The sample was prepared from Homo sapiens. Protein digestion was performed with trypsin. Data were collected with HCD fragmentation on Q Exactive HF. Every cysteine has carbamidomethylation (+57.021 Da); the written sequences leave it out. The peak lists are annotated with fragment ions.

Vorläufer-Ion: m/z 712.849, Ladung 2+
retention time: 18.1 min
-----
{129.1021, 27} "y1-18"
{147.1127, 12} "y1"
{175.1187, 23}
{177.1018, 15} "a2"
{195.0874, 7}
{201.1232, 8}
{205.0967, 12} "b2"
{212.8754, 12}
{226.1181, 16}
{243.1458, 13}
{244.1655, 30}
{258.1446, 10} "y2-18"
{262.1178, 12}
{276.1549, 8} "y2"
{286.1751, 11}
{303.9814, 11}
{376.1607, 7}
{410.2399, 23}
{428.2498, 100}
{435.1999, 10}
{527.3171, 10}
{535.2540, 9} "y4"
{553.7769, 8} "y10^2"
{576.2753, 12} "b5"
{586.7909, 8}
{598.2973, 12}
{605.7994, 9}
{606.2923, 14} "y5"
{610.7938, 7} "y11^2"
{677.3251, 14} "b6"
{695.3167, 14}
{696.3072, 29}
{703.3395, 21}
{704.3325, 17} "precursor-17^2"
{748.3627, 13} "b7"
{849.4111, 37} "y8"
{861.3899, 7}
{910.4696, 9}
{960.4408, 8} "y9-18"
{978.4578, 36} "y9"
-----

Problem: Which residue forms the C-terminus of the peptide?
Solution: K (lysine).

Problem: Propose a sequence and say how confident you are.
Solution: GFNKETAAACVEK (prob. 0.99)

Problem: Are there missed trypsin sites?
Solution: Missed cleavage count: 1; located after K4.

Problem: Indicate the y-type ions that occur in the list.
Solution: y1, y2, y4, y5, y8, y9, y10 and y11.

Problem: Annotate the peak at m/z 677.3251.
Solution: That's b6 at m/z 677.3251, in other words the first 6 residues (GFNKET), charge 1+.

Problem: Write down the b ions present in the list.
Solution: b2, b5, b6 and b7.